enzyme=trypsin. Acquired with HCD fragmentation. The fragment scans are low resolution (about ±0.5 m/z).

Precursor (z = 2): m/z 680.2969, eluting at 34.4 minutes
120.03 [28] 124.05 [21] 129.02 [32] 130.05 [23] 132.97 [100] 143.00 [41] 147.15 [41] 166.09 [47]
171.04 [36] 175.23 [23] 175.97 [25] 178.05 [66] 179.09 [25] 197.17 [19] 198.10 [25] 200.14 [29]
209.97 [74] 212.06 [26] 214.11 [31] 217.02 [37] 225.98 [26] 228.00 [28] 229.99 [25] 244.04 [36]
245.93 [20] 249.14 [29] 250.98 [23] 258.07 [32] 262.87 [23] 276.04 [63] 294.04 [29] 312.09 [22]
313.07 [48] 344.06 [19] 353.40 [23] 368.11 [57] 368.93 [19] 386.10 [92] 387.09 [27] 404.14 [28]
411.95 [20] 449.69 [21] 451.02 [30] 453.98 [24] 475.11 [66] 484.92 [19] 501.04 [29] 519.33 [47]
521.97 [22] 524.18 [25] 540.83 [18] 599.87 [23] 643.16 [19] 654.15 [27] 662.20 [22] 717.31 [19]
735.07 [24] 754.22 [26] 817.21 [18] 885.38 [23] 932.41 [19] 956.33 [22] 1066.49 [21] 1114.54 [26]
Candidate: DC(cam)QALEASVHTE (very high, 99%)
Chemical formula: C54H86N16O23S | Intensity explained: 22% | Bonds covered: 6 of 11 | Specificity: one end was not made by the enzyme
Annotated peaks:
* 386.10 = y3
* 475.11 = b4
* 276.04 = b2
* 258.07 = b2-18
* 249.14 = y2
* 404.14 = b3
* 754.22 = y7-18
* 885.38 = y8
* 956.33 = y9 or b9-18
* 1066.49 = y10-18
* 643.16 = y6
* 717.31 = b6